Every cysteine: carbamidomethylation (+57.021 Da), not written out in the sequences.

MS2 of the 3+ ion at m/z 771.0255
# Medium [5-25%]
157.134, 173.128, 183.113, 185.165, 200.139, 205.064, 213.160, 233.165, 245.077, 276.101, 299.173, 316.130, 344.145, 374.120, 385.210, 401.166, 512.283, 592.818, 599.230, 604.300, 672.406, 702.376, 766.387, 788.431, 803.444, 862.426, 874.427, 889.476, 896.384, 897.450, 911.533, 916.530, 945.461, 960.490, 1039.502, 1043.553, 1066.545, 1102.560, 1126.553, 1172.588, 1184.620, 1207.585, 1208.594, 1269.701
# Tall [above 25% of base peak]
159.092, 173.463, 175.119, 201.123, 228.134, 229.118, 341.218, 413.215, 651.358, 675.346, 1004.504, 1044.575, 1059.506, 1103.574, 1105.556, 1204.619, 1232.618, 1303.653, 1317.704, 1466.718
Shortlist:
- VEDEEGSVYAEVDTIYVHEK, 0.99
Modified residues: none
Elemental formula: C101H151N23O39
Error: +0.3 ppm
Matched intensity: 33%
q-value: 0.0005
Termini: one end was not made by the enzyme
Residues whose order the peaks leave open: V1-E2, E4-V8, H18-K20
Annotated peaks: 413.215 -> y3, 512.283 -> y4, 675.346 -> y5, 788.431 -> y6, 889.476 -> y7, 1004.504 -> y8, 1103.574 -> y9, 1232.618 -> y10, 1303.653 -> y11, 1466.718 -> y12, 229.118 -> b2, 344.145 -> b3, 201.123 -> a2, 374.120 -> int EDE

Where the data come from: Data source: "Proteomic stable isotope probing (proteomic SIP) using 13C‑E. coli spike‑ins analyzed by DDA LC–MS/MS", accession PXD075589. Sample details: organism: mouse gut microbiome with Escherichia coli spike-in; material: feces peptides spiked with E. coli peptides; treatment: 13C-labeled E. coli peptide spike-in; dose: 2 atom% 13C. Digest: trypsin. MS2 spectra: HCD, acquired on Orbitrap Fusion.